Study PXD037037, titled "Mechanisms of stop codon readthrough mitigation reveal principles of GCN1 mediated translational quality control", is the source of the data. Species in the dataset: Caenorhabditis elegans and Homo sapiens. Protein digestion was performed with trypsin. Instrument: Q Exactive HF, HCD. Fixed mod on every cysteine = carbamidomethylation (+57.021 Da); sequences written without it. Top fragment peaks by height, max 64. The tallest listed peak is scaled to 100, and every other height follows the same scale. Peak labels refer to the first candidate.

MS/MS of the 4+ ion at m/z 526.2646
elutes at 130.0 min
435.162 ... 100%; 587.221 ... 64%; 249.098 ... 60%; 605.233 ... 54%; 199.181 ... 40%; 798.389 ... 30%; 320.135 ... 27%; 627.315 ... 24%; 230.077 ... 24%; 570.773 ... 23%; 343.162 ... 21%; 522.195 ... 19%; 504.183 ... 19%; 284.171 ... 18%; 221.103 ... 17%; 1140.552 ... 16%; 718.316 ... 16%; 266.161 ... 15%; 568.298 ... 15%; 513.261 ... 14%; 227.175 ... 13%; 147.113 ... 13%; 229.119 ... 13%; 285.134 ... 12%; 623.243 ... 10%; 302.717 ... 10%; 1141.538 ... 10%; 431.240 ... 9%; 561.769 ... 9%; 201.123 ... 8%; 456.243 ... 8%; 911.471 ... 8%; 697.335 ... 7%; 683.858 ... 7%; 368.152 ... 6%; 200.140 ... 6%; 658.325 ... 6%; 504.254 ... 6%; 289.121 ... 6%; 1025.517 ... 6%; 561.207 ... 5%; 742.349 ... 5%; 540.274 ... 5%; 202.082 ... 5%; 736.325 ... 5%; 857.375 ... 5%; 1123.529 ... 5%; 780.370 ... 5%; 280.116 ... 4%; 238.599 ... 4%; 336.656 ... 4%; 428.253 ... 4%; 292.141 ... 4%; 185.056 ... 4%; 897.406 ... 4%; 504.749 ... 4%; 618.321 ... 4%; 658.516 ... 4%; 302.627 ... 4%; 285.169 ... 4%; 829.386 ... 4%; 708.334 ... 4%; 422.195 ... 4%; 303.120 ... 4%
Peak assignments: 147.113 y(1), 284.171 y(2), 431.240 y(3), 568.298 y(4), 697.335 y(5), 798.389 y(6), 911.471 y(7), 456.243 y(7)++, 1025.517 y(8), 513.261 y(8)++, 1140.552 y(9), 570.773 y(9)++, 627.315 y(10)++, 683.858 y(11)++, 249.098 b(2), 320.135 b(3), 435.162 b(4), 522.195 b(5), 623.243 b(6), 736.325 b(7), 266.161 y(2)-H2O, 780.370 y(6)-H2O, 504.254 y(8)-H2O++, 504.749 y(8)-NH3++, 561.769 y(9)-H2O++, 504.183 b(5)-H2O, 605.233 b(6)-H2O, 303.120 b(6)-H2O++, 718.316 b(7)-H2O, 221.103 a(2), 292.141 a(3), 708.334 a(7), 199.181 int. II-CO, 201.123 int. ID-CO, 202.082 int. DN-CO, 227.175 int. II, 229.119 int. ID, 230.077 int. DN, 285.134 int. HF, 343.162 int. IDN, 422.195 int. HFH
Assignment: [-17.0265]-QHADSTIIIDNLTEHFHK [99%]
Elemental formula: C93H140N26O30
Calculated monoisotopic mass: 2101.0229 Da
Mass error: +3.1 ppm
Explained intensity: 80%
Bonds covered: 16 of 17
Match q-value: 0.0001
Protein's organism: Caenorhabditis elegans
Residues whose order the peaks leave open: Q1-H2